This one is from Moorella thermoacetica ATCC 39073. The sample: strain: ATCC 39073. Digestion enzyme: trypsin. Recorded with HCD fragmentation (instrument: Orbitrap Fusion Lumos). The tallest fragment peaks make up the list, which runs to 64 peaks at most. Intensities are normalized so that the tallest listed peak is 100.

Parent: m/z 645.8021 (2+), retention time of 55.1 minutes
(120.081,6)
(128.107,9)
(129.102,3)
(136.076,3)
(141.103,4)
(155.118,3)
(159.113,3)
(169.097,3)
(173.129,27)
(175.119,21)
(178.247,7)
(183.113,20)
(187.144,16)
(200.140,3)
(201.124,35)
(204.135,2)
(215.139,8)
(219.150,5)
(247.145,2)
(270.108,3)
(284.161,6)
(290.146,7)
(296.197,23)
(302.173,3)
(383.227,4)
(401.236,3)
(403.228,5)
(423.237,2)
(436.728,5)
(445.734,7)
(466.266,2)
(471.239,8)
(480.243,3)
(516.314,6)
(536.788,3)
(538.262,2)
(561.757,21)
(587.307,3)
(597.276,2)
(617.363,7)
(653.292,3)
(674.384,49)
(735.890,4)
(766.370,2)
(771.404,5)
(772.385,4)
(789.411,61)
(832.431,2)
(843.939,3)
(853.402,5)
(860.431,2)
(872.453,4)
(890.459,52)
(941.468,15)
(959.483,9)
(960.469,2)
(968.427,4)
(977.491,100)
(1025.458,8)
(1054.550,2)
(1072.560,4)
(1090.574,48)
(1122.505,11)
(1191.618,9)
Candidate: PAPGDSLDDFTR
Reliability: 0.90
Alternatives: none found
PTMs: none; Calculated mass: 1289.5888 Da; Intensity explained: 13%; Backbone bonds with an ion: 10 of 11; Precursor neutral mass: 1289.590 Da
Fragment matches: 120.081 F immonium; 141.103 a(2); 169.097 b(2); 175.119 y(1); 423.237 y(3); 538.262 y(4); 561.757 y(10) 2+; 597.276 y(11) 2+; 653.292 y(5); 766.370 y(6); 853.402 y(7); 968.427 y(8); 1025.458 y(9); 1122.505 y(10)